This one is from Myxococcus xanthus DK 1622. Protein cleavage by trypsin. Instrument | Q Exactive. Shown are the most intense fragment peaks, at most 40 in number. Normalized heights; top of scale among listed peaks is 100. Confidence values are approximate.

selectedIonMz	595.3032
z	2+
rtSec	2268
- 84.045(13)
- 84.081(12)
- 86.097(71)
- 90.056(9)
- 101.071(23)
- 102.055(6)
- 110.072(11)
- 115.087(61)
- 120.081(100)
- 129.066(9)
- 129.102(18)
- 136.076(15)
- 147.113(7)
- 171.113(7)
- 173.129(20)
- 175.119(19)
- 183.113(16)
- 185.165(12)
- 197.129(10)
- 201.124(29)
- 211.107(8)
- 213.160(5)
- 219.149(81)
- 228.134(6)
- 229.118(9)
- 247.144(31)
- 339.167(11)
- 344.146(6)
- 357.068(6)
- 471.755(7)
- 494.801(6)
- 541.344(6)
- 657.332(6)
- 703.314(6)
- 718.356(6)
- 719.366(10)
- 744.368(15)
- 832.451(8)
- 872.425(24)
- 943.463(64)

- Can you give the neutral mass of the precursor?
  Applying (m/z − 1.00728) × 2 yields 1188.592 Da.

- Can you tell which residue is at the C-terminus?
  R, arginine.

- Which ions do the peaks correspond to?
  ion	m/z
y1 +R	175.119
y5	657.332
y6 +S	744.368
y8 +GA	872.425
y9 +A	943.463
b2 +FV	247.144
a2	219.149
internal AG-CO	101.071
internal AG	129.066
internal VA	171.113
internal VAG	228.134
imm(F)	120.081

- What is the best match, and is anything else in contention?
  1) FVAGASFSTFR, 99%

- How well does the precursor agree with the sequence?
  That is an error of -0.8 ppm, since the calculated m/z is 595.3037.

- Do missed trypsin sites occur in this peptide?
  None.

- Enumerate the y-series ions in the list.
  y1, y5, y6, y8 and y9.